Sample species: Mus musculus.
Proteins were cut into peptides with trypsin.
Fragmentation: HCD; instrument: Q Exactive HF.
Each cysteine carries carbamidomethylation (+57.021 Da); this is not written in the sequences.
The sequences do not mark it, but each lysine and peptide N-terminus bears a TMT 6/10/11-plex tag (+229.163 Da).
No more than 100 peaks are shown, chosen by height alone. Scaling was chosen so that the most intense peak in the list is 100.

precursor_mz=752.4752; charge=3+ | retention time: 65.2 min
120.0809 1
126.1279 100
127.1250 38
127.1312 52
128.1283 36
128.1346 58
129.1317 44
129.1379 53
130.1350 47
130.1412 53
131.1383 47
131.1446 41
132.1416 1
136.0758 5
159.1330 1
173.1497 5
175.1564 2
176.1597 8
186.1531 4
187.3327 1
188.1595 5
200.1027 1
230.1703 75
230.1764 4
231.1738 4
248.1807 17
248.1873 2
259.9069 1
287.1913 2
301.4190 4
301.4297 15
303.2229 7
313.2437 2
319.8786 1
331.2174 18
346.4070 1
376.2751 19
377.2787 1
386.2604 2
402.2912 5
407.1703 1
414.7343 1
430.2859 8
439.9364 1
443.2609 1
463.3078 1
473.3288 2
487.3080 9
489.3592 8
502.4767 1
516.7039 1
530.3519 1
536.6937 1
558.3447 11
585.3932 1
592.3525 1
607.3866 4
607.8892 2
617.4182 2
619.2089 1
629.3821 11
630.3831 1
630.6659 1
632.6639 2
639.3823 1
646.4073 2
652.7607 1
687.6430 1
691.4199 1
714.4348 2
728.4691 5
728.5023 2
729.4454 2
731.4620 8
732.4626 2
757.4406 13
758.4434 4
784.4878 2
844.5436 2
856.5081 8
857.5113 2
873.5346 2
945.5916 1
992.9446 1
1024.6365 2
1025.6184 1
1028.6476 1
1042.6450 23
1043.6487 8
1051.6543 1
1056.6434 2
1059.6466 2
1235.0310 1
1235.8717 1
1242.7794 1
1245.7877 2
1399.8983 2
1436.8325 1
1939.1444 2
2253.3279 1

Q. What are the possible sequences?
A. TVGAAQVKPTLNQLK [high]

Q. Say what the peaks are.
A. reporter ion 126.13, reporter ion 127.13, reporter ion 127.13, reporter ion 128.13, reporter ion 128.13, reporter ion 129.13, reporter ion 129.14, reporter ion 130.14, reporter ion 130.14, reporter ion 131.14, reporter ion 131.14, reporter ion isotope 132.14, int. AQ 200.10, whole tag 230.17, whole tag isotope 231.17, a1+ 303.22, b1+ 331.22, y1+ 376.28, y1+ isotope 377.28, a2+ 402.29, b2+ 430.29, b3+ 487.31, y2+ 489.36, a4+ 530.35, b4+ 558.34, int. QVK 585.39, b8++ 607.39, b8++ isotope 607.89, y3+ 617.42, b5+ 629.38, b5+ isotope 630.38, y4-NH3+ 714.43, a6+ 729.45, y4+ 731.46, y4+ isotope 732.46, b6+ 757.44, b6+ isotope 758.44, y5+ 844.54, b7+ 856.51, b7+ isotope 857.51, y6+ 945.59, y7-H2O+ 1024.64, y7-NH3+ 1025.62, y7+ 1042.65, y7+ isotope 1043.65, y8+ 1399.90

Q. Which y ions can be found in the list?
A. y1, y2, y3, y4, y5, y6, y7 and y8.

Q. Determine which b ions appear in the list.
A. b1, b2, b3, b4, b5, b6, b7 and b8.

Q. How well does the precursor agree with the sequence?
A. That is an error of +2.5 ppm, since the calculated m/z is 752.4733.

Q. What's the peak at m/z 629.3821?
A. The signal at m/z 629.3821 corresponds to b5+, namely the first 5 residues (TVGAA), charge 1+.